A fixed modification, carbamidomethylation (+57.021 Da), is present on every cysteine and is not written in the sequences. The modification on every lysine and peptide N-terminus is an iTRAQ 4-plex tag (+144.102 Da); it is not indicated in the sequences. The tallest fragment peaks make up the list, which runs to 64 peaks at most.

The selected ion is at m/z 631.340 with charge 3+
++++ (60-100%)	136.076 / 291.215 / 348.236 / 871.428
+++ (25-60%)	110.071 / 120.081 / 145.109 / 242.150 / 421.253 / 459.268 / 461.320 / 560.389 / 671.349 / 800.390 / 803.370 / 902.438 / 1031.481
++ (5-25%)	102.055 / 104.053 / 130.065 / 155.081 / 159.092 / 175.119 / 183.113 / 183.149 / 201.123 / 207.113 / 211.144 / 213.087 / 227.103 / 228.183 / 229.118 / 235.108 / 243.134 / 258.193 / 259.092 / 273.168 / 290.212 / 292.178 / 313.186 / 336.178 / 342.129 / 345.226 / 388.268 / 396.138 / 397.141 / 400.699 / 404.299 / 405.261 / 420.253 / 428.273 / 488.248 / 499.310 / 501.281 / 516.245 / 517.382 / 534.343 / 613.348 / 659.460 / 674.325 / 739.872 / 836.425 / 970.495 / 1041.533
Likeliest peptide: EVDWEVEMAVVIGK [0.99]
Modifications: only the fixed ones
Calculated mass: 1891.0005 Da
Intensity explained: 35%
Cleavages seen: 10 of 13
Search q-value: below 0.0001
Source protein: Oxaloacetate tautomerase Fahd2a, mitochondrial (Fahd2a, Q3TC72)
Protein positions: 155-168
Taxon: Mus musculus
Precursor neutral mass: 1890.998 Da
Interpreted peaks:
| m/z | ion |
|---|---|
| 102.06 | imm(E) |
| 104.05 | imm(M) |
| 145.11 | cleaved tag |
| 159.09 | imm(W) |
| 291.22 | y1 |
| 345.23 | a2 |
| 348.24 | y2 |
| 461.32 | y3 |
| 488.25 | b3 |
| 560.39 | y4 |
| 659.46 | y5 |
| 674.33 | b4 |
| 803.37 | b5 |
| 902.44 | b6 |
| 1031.48 | b7 |

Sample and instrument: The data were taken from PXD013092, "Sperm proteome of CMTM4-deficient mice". This sample is of Mus musculus origin. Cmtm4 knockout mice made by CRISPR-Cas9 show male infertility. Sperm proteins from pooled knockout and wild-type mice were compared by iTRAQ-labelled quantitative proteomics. Sample conditions: material: sperm; itraq mix: Cmtm4 knockout and wild type. Digested with trypsin. Which instrument? Q Exactive.